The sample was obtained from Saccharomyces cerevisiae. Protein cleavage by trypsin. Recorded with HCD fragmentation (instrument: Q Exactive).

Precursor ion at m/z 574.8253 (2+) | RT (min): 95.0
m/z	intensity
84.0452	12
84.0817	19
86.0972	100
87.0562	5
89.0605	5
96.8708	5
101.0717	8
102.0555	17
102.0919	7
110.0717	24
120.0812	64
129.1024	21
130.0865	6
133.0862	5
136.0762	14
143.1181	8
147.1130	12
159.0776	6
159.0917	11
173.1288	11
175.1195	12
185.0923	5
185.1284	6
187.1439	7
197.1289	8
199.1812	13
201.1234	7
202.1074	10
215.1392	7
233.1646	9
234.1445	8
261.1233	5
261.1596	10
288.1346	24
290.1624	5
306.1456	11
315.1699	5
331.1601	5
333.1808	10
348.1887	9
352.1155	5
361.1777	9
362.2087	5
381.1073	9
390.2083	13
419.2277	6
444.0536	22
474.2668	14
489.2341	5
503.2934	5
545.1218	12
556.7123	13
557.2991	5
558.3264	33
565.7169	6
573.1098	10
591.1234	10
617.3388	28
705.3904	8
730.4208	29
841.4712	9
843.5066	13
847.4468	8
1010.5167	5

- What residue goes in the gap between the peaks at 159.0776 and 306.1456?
  Peak-to-peak difference 147.0680; matches phenylalanine (F), residue mass 147.0684.

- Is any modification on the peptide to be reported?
  No, none.

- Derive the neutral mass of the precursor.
  Result 1147.636 Da; calc: (m/z − 1.00728) × 2.

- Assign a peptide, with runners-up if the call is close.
  ASFLLNITNR (prob. 99%)

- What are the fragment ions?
  175.1195	y1
390.2083	y3
503.2934	y4
617.3388	y5
730.4208	y6
843.5066	y7
159.0776	b2
306.1456	b3
419.2277	b4
288.1346	b3-H2O
86.0972	immonium L/I
87.0562	immonium N
120.0812	immonium F